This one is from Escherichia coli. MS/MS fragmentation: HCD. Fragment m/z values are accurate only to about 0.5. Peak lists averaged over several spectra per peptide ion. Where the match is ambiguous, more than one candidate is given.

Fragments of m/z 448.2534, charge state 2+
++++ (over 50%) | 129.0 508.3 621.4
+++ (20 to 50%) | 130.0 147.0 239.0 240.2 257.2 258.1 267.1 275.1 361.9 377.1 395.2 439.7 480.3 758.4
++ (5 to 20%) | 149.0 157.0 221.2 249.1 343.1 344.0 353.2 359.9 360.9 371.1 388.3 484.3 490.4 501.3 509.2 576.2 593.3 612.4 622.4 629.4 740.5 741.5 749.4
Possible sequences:
1. HEQLLQK, 99%
Modified residues: none
Molecular formula: C39H66N12O12
Calculated monoisotopic mass: 894.4923 Da
Bond coverage: 6 of 6
Order taken from the database: none
Fragment matches: 147.0 y1; 239.0 a2; 249.1 b2-18; 257.2 y2-18; 258.1 y2-17; 267.1 b2; 275.1 y2; 377.1 b3-18; 388.3 y3; 395.2 b3; 480.3 a4; 484.3 y4-17; 501.3 y4; 508.3 b4; 509.2 b4 isotope; 593.3 a5; 612.4 y5-17; 621.4 b5; 622.4 b5 isotope; 629.4 y5; 740.5 y6-18; 749.4 b6; 758.4 y6